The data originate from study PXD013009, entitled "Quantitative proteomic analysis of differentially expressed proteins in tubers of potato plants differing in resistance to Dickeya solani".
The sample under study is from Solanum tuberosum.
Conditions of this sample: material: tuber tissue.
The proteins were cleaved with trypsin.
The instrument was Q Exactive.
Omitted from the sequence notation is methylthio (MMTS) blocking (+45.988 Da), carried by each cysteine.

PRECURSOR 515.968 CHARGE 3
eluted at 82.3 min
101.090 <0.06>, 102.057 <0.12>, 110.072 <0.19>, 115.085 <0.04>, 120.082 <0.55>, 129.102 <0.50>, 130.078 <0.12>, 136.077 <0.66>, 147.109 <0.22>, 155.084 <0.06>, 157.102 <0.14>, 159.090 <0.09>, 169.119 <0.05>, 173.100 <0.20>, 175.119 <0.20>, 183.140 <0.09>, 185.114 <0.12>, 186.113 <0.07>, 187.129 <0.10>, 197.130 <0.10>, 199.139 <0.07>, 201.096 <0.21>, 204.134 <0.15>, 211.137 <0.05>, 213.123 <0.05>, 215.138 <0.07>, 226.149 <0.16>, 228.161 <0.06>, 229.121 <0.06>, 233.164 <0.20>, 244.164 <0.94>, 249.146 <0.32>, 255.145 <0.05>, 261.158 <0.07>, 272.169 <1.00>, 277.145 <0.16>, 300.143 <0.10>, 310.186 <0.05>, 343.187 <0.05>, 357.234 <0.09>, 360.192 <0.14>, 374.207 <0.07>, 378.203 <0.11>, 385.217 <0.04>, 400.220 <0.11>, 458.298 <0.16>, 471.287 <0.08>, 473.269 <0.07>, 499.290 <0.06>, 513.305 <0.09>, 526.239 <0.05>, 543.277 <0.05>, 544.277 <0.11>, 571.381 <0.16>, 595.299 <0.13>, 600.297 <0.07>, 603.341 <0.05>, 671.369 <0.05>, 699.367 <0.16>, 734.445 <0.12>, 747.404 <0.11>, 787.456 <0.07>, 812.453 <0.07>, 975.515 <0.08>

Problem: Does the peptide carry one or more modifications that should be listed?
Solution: Negative.

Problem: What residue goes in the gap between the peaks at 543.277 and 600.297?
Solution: The distance between the peaks is 57.020, which fits the residue mass of glycine (G), 57.021.

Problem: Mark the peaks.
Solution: 244.16 = y2 +PK, 458.30 = y4 +TI, 571.38 = y5 +I, 734.45 = y6 +Y, 543.28 = b5, 600.30 = b6 +G, 699.37 = b7 +V, 812.45 = b8 +L, 975.52 = b9 +Y, 129.10 = y1-H2O, 671.37 = a7, 360.19 = internal-YIT-H2O, 378.20 = internal-YIT, 400.22 = internal-VKDG, 102.06 = E immonium, 136.08 = Y immonium

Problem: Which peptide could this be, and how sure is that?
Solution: {"AEVKDGVLYITIPK": 0.99}